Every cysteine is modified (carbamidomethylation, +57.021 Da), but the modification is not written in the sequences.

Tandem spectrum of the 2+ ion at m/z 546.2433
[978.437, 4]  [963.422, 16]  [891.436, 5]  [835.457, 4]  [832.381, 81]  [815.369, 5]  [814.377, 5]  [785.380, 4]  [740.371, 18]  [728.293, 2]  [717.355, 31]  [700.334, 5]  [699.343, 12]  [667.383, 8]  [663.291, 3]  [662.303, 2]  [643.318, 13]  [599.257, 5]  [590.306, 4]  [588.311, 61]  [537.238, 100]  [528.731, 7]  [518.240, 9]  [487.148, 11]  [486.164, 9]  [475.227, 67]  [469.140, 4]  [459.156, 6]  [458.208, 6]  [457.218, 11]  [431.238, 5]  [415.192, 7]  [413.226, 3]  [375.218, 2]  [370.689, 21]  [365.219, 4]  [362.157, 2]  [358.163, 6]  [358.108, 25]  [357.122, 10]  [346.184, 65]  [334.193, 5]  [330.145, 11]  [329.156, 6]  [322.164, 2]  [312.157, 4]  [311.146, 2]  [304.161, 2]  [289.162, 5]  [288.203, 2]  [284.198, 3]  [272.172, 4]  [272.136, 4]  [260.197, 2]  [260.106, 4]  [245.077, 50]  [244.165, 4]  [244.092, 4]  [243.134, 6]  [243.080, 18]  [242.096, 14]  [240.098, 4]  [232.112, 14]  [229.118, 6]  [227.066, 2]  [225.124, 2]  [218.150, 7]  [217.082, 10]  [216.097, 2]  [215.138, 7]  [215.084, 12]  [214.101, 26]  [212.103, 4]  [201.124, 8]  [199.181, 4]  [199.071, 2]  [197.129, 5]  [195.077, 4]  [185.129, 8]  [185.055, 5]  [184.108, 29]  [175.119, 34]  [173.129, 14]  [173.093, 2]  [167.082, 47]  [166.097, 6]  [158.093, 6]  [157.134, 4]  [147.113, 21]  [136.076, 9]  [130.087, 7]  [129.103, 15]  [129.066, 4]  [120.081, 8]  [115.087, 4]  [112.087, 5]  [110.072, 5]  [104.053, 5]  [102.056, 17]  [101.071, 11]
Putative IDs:
- QMDELEGNR, 0.99
Modifications: none
Monoisotopic mass: 1090.4713 Da
Explained intensity: 62%
Backbone bonds with an ion: 8 of 8
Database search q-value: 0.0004
Order taken from the database: none
Peak identities: 175.119: y1+ +R | 289.162: y2+ +N | 346.184: y3+ +G | 475.227: y4+ +E | 588.311: y5+ +L | 717.355: y6+ +E | 832.381: y7+ +D | 963.422: y8+ +M | 260.106: b2+ +QM | 158.093: y1-NH3+ | 272.136: y2-NH3+ | 329.156: y3-NH3+ | 457.218: y4-H2O+ | 699.343: y6-H2O+ | 700.334: y6-NH3+ | 814.377: y7-H2O+ | 242.096: b2-H2O+ | 243.080: b2-NH3+ | 357.122: b3-H2O+ | 358.108: b3-NH3+ | 486.164: b4-H2O+ | 487.148: b4-NH3+ | 599.257: b5-H2O+ | 728.293: b6-H2O+ | 101.071: a1+ | 232.112: a2+ | 537.238: precursor-H2O++ | 215.138: int EL-CO | 217.082: int DE-CO | 225.124: int EL-H2O | 227.066: int DE-H2O | 243.134: int EL | 245.077: int DE | 358.163: int DEL | 102.056: immonium E | 104.053: immonium M | 112.087: immonium R-NH3

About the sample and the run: Sample details: organism: Gallus gallus; fraction: high-pH fraction 7. The digestion used trypsin. Fragmentation was carried out by HCD, with Q Exactive as the instrument.